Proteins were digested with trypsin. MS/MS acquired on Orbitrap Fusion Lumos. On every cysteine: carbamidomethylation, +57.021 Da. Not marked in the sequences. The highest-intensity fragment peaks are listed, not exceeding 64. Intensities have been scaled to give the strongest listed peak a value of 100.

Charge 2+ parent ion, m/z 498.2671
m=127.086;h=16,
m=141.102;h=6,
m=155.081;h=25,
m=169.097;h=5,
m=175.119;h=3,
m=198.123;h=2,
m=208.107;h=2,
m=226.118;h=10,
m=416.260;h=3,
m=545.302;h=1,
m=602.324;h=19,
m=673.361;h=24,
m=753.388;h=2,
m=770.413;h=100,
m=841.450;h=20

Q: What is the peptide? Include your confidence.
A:
1. GPAPAGEQLR: 99%

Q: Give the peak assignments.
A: 770.413 = y7 | 155.081 = b2 | 673.361 = y6 | 841.450 = y8 | 602.324 = y5 | 127.086 = a2 | 226.118 = b3 | 141.102 = PA-CO internal | 169.097 = PA internal | 416.260 = y3 | 175.119 = y1 | 753.388 = y7-NH3 | 208.107 = b3-H2O | 198.123 = a3 | 545.302 = y4